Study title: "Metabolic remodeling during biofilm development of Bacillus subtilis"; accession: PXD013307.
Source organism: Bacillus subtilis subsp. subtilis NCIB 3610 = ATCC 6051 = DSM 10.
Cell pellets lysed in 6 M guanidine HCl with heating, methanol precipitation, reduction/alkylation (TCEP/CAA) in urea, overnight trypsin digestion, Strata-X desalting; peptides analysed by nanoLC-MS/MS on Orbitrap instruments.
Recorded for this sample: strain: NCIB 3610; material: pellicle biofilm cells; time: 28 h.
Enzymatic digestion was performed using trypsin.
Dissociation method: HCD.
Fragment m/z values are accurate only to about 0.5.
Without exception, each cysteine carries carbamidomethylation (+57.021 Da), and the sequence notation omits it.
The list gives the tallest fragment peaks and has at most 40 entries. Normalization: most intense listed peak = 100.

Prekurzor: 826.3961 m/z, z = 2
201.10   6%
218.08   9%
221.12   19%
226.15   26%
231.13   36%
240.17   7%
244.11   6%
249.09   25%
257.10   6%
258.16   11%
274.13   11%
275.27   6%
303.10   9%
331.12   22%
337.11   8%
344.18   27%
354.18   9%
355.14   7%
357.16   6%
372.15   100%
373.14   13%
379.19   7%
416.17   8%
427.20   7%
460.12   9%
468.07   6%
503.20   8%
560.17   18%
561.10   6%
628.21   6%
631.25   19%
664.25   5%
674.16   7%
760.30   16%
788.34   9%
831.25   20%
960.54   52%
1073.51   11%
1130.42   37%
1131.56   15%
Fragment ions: a2 221.12 | b2-H2O 231.13 | b2 249.09 | y2-H2O 257.10 | y2-NH3 258.16 | b3-H2O 344.18 | y3-H2O 354.18 | y3 372.15 | y3 isotope 373.14 | y8++ 416.17 | y4 503.20 | y5 560.17 | y6 631.25 | a6 664.25 | b6-H2O 674.16 | y7 760.30 | y8 831.25 | y9 960.54 | y10 1073.51 | y11 1130.42 | y11 isotope 1131.56
Peptide: FTLCGIEAEAGMPQK
Probability: 99%
Modifications: only the fixed ones
Formula: C71H114N18O23S2
Monoisotopic mass: 1650.7746 Da
Matched intensity: 73%
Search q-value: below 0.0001
Residues whose order the peaks leave open: F1-T2, L3-C4, P13-K15